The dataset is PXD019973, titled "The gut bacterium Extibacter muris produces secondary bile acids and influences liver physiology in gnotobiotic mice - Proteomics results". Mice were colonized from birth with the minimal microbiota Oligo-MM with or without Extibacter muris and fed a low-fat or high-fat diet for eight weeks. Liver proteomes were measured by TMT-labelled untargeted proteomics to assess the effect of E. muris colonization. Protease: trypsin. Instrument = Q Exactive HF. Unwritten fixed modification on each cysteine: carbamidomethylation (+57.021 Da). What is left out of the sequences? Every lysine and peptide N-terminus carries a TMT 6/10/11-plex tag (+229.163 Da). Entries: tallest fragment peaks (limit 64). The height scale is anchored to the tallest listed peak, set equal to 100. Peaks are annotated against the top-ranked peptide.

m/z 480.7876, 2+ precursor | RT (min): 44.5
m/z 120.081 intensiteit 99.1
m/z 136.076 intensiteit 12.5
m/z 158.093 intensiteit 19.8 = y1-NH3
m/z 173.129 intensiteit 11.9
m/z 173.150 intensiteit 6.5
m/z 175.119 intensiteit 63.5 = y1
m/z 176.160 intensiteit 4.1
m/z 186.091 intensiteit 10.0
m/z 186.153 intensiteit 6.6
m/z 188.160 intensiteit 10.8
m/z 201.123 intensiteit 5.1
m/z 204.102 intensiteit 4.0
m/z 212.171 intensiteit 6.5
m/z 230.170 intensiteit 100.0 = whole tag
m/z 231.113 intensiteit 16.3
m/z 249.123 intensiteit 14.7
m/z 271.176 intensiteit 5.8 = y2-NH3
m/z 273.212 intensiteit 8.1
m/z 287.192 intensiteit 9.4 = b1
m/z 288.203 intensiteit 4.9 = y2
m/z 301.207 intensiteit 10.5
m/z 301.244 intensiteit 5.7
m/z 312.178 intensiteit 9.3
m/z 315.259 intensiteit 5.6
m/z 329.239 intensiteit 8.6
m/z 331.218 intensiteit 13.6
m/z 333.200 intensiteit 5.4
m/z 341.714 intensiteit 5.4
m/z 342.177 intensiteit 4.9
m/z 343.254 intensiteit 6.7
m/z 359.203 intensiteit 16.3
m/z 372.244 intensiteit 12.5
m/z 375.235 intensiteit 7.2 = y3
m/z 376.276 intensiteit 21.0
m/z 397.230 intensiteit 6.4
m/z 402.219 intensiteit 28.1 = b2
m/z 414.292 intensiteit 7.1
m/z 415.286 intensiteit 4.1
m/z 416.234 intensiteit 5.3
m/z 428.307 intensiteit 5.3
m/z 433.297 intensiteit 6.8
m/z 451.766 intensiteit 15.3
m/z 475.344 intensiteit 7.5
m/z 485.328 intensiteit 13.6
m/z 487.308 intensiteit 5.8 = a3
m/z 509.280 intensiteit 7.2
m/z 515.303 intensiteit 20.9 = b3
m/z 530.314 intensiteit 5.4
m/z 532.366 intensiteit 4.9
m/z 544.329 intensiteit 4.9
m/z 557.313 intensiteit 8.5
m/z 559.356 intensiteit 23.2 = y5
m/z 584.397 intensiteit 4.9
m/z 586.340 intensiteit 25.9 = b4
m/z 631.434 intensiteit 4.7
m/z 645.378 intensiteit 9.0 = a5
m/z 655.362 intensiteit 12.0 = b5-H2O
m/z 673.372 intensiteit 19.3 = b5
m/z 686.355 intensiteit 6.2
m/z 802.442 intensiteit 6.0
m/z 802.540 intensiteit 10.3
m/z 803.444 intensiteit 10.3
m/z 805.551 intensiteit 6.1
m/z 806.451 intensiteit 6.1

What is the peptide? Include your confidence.
GDLASIR
Conf.: 99%